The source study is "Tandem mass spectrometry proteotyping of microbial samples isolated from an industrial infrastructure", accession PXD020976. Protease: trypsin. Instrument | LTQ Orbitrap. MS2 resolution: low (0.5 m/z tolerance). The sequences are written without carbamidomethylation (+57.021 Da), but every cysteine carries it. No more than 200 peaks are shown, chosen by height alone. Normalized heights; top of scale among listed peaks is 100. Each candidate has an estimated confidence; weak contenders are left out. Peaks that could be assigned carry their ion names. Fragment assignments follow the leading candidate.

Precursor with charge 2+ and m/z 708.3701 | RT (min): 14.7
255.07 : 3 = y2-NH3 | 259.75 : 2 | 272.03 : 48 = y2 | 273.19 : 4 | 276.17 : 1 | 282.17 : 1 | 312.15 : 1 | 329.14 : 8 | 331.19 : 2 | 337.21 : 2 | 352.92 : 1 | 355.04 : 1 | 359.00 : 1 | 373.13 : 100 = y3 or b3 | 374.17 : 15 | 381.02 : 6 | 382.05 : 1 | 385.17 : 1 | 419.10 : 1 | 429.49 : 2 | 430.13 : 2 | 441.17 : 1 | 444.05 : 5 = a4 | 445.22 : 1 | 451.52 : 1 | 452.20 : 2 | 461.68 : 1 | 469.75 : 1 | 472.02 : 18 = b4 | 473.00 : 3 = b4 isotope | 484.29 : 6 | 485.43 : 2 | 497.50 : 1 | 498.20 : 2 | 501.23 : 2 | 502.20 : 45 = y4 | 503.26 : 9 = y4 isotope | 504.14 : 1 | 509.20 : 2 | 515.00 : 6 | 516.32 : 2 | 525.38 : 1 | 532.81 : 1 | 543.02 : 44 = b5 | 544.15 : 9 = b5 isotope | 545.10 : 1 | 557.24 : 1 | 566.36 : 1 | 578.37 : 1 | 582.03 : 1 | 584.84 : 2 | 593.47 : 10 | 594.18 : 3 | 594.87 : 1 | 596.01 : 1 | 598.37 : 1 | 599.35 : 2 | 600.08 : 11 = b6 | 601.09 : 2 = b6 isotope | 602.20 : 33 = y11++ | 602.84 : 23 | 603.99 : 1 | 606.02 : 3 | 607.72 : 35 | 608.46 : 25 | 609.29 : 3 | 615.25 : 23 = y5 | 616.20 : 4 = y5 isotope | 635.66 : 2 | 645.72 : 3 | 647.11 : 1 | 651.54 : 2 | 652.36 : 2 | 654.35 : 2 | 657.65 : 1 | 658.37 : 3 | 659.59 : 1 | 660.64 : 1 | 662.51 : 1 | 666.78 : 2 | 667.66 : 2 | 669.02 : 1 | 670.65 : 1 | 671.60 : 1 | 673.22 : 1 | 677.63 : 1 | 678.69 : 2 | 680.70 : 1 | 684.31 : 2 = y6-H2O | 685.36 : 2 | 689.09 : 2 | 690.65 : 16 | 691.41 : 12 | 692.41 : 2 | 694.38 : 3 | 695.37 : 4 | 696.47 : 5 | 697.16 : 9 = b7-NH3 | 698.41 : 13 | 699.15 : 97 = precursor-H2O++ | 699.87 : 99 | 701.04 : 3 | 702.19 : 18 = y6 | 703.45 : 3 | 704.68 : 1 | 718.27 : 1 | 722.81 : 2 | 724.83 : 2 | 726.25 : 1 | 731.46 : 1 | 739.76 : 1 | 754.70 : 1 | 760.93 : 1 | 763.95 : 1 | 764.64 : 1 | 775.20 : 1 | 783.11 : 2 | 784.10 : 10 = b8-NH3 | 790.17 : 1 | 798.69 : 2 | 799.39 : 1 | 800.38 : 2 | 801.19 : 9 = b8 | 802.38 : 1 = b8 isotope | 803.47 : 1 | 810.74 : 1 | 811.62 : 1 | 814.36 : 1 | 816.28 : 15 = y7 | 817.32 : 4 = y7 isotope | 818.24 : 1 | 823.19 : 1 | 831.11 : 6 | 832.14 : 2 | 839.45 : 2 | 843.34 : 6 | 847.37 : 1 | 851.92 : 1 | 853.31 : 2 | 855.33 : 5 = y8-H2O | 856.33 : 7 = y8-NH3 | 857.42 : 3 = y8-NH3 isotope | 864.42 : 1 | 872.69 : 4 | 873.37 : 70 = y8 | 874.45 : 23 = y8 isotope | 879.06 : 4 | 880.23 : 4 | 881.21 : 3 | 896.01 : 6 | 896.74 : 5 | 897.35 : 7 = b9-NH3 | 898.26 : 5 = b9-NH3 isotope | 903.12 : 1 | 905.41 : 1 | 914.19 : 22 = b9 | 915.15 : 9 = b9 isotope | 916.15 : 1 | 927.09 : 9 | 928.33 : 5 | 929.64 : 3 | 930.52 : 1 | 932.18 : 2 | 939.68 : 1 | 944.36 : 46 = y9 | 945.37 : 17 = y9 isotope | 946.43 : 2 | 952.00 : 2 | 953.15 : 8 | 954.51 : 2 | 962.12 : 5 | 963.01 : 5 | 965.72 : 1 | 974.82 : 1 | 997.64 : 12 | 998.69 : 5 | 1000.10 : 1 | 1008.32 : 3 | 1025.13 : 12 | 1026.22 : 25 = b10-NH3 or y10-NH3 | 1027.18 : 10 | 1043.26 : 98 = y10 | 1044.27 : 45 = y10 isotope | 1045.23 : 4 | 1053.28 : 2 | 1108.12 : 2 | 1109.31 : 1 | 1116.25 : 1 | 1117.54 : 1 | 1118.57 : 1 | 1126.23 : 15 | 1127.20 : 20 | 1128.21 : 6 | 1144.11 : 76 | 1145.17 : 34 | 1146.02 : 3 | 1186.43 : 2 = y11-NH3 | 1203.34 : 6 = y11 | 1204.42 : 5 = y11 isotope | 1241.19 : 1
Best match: IVCVAGNSIETPR [0.99]
Intensity explained: 56%
Protein: 2-methyl-1,2-propanediol dehydrogenase (mpdB, A0A2P4RMC6)
Position in protein: 263-275
Measured neutral mass: 1414.726 Da
Stretches of unproven order: I1-V2, E10-T11, P12-R13